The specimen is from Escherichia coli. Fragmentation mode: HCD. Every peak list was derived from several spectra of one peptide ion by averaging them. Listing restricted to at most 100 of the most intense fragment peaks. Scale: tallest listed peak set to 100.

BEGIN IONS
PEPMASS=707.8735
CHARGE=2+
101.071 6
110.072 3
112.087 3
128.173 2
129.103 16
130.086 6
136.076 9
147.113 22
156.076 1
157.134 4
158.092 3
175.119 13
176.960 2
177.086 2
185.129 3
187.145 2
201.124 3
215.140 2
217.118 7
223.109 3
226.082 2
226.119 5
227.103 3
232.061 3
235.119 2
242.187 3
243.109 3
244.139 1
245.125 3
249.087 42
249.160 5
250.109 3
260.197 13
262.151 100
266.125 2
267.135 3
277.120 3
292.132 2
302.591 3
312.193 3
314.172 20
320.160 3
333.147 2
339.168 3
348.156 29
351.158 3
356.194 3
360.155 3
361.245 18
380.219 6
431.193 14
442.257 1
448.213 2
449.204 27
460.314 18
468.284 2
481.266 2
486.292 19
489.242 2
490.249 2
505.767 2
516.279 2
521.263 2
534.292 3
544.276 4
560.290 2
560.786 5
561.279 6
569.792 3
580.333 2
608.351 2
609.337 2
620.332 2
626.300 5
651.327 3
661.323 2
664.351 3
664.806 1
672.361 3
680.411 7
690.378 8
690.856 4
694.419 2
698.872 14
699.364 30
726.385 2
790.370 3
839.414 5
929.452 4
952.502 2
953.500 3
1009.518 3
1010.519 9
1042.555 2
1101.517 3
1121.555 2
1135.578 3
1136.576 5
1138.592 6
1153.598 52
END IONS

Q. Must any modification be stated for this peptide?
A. Negative.

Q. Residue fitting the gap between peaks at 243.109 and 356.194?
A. Spacing 113.085 -> leucine or isoleucine (L/I), residue mass 113.084.

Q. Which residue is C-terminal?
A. R, that is, arginine.

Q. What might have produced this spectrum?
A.
1. QNLLRENVADSR - high, 99%

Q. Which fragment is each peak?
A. [(262.15, "y2"), (1153.60, "b10"), (699.36, "precursor-NH3(2+)"), (431.19, "y4-NH3"), (698.87, "precursor-H2O(2+)"), (175.12, "y1"), (101.07, "a1"), (1136.58, "b10-NH3"), (929.45, "y8-NH3"), (790.37, "y7"), (245.13, "y2-NH3"), (112.09, "imm. R-NH3"), (158.09, "y1-NH3"), (243.11, "b2"), (1135.58, "b10-H2O"), (356.19, "b3"), (339.17, "b3-NH3"), (360.16, "y3-NH3"), (226.08, "b2-NH3"), (661.32, "y6"), (448.21, "y4"), (608.35, "b5-NH3"), (244.14, "y2-H2O")]

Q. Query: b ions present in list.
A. b2, b3 and b10.

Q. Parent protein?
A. UDP-N-acetylglucosamine 2-epimerase (wecB, P27828), residues 154 to 165.

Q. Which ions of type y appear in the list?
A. y1, y2, y4, y6 and y7.

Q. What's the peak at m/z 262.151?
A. The identity of the m/z 262.151 peak is y2: the last 2 residues (SR), charge 1+.